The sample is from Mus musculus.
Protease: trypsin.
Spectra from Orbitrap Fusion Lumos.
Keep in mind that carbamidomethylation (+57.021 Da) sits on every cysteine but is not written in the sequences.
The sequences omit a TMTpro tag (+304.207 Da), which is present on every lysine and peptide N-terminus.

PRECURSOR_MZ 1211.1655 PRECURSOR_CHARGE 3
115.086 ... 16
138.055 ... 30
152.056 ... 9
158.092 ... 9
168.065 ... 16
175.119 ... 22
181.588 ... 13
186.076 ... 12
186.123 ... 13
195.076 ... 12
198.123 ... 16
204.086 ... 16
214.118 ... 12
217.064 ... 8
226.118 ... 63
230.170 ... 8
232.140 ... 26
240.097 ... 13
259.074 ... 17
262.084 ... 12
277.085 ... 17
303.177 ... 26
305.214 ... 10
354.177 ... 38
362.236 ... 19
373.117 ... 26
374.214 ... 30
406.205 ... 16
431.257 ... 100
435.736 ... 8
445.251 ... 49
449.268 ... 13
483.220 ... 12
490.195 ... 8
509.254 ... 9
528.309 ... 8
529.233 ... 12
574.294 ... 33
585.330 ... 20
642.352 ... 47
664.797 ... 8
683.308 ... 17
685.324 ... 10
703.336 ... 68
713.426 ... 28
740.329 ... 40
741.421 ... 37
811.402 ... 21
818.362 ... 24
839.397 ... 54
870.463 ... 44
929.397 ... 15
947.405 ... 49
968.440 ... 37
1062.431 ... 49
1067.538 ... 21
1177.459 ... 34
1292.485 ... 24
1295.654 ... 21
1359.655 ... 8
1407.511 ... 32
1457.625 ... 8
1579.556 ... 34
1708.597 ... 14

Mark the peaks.
y1-NH3 158.092
y1 175.119
int NV-CO 186.123
int PQ-CO 198.123
int NV 214.118
int PQ 226.118
y2 232.140
int EM[Oxidation]-H2O 259.074
int M[Oxidation]N 262.084
int EM[Oxidation] 277.085
y3 303.177
cleaved tag 305.214
int PQQ 354.177
b1 362.236
y4 374.214
b2-H3PO4 431.257
y5 445.251
int PQQE 483.220
int VEM[Oxidation]N 490.195
b3-H3PO4 528.309
b2 529.233
y6 574.294
b4-H3PO4 585.330
b5-H3PO4 642.352
b4 683.308
y7-H2O 685.324
y7 703.336
b5 740.329
b6-H3PO4 741.421
a6 811.402
y8 818.362
b6 839.397
b7-H3PO4 870.463
y9-H2O 929.397
y9 947.405
b7 968.440
y10 1062.431
y11 1177.459
y12 1292.485
b11-H3PO4 1359.655
y13 1407.511
b11 1457.625
y15 1579.556
y16 1708.597

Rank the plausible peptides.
{"GS[Phospho]PGGVEM[Oxidation]NVELPQQEGDDDDDEDEEAAAGR": "secure, 99%"}

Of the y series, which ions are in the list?
y1, y2, y3, y4, y5, y6, y7, y8, y9, y10, y11, y12, y13, y15 and y16.

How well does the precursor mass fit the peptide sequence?
The calculated m/z comes out at 1211.1656, for an error of -0.1 ppm.